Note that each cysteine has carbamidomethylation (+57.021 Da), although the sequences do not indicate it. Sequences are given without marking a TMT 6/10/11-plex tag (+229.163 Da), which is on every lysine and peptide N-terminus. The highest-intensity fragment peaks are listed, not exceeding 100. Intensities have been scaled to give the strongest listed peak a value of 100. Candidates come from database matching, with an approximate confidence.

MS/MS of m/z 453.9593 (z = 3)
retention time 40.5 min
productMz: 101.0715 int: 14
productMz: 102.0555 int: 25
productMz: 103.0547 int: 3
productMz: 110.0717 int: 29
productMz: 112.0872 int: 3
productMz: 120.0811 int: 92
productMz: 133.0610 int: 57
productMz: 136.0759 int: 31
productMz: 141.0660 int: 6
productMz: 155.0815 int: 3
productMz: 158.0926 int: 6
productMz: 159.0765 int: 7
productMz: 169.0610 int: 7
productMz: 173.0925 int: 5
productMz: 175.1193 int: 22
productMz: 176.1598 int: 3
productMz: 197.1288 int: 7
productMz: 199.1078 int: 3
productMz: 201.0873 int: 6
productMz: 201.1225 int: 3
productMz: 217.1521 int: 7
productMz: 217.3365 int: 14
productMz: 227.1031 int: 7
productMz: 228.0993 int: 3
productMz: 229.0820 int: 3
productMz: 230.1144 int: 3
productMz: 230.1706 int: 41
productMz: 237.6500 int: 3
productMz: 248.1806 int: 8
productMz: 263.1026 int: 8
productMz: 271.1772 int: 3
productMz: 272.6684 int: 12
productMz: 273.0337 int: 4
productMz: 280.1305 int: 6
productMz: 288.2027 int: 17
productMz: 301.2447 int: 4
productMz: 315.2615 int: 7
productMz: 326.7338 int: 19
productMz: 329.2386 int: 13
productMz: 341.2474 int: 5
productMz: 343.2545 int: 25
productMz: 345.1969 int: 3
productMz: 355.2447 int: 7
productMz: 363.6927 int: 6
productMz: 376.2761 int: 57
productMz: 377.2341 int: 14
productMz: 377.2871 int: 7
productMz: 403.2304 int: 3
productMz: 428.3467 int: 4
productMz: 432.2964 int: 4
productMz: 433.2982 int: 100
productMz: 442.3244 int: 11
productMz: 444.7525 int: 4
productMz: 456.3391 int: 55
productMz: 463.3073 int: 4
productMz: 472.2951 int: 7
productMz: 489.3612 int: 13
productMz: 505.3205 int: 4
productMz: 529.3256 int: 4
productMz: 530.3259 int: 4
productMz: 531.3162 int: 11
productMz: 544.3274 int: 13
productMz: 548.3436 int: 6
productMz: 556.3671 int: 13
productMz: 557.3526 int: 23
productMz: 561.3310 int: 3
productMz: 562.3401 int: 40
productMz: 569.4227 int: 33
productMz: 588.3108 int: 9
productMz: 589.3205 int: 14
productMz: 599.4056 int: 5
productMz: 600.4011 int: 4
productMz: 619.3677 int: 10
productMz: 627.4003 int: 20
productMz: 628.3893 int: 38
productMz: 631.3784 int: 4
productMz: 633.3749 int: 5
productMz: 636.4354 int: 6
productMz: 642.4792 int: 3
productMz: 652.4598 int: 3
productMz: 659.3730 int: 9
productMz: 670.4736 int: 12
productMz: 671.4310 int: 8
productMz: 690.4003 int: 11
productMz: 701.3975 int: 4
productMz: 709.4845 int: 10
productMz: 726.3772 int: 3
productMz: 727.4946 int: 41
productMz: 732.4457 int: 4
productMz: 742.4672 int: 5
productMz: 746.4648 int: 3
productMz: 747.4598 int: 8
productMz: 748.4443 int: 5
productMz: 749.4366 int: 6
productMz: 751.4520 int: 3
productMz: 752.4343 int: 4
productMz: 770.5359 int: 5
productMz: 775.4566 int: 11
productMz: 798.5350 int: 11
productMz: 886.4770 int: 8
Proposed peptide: LILTGAEGK [secure]
Error: +1.6 ppm | Intensity explained: 41% | Protein's organism: Rattus norvegicus | Order not shown by the fragments: none
What each peak is: y(2) at 433.2982 | y(1) at 376.2761 | b(2) at 456.3391 | intact tag at 230.1706 | b(5) at 727.4946 | y(3) at 562.3401 | b(3) at 569.4227 | b(1) at 343.2545 | imm(E) at 102.0555 | y(3)-H2O at 544.3274 | y(3)-H2O++ at 272.6684 | b(4) at 670.4736 | b(6) at 798.5350 | y(5) at 690.4003 | b(5)-H2O at 709.4845 | y(2)++ at 217.1521 | a(1) at 315.2615 | a(6) at 770.5359 | y(4) at 633.3749 | a(2) at 428.3467 | internal TGA at 230.1144 | b(4)-H2O at 652.4598 | a(4) at 642.4792

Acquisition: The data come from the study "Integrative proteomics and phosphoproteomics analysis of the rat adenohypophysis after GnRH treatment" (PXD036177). The origin of the sample is Rattus norvegicus. Sample details: material: adenohypophysis; multiplexed conditions: negative control and GnRH (gonadorelin) treated. For digestion, trypsin was used. Mass spectrometer: Q Exactive HF. Fragmentation method: HCD.